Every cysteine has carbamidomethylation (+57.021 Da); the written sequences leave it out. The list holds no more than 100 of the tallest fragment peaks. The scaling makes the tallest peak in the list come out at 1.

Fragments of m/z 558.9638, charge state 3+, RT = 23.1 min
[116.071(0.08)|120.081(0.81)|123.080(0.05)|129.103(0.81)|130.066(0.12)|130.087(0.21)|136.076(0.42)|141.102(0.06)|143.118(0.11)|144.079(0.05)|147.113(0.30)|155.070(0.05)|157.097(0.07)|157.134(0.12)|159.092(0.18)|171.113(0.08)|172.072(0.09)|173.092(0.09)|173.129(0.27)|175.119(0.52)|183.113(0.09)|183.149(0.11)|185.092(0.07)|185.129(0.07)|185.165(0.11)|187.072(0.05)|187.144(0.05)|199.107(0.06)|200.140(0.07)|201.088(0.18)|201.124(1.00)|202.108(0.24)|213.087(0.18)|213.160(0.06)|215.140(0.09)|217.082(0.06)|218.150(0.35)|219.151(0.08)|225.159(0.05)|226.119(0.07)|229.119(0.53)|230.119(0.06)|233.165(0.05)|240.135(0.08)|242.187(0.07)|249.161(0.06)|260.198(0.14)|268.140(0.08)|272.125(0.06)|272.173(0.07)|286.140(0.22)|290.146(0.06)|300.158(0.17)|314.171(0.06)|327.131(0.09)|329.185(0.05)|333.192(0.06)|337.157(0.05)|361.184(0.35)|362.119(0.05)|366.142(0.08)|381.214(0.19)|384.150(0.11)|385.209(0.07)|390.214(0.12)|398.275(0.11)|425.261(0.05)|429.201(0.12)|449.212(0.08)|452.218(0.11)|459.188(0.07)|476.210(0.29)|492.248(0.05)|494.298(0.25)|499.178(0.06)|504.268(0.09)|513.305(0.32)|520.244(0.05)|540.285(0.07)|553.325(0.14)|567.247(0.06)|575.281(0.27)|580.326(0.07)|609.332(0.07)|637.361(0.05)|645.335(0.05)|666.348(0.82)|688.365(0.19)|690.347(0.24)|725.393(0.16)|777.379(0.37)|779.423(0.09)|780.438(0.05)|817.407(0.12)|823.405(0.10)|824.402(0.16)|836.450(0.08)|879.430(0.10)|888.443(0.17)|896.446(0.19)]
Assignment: KLGVDPDNGIGDLYAK - 99%
Molecular formula: C74H119N19O25; Explained intensity: 41%; Bond coverage: 12 of 15; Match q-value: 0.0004; Neutral mass: 1673.870 Da; Residues whose order the peaks leave open: K1-L2, G3-V4, P6-D7
Ion assignments: y1-H2O = 129.10, y1-NH3 = 130.09, imm(Y) = 136.08, b3-H2O++ = 141.10, y1 = 147.11, y2-H2O = 200.14, y2-NH3 = 201.12, y2 = 218.15, b2-NH3 = 225.16, b2 = 242.19, int GVD = 272.13, int IGD = 286.14, int PDN = 327.13, y3 = 381.21, int PDNG = 384.15, int LGVD = 385.21, y7++ = 390.21, b4 = 398.28, y4 = 494.30, b5 = 513.31, y5 = 609.33, y6 = 666.35, b7 = 725.39, y7 = 779.42, y8 = 836.45, b9-NH3 = 879.43, b9 = 896.45

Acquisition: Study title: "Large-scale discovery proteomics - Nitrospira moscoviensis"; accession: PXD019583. The sample was obtained from Nitrospira moscoviensis. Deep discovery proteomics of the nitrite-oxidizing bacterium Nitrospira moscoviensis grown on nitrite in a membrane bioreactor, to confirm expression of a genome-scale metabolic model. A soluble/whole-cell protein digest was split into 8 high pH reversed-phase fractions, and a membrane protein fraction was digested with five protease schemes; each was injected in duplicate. Conditions of this sample: strain: M-1; genome: NZ_CP011801.1; material: cells; medium: NOB mineral salts medium with nitrite; setting: membrane bioreactor, steady state; extract: membrane protein fraction (DDM solubilised). Protein digestion was performed with trypsin. Instrument: Q Exactive.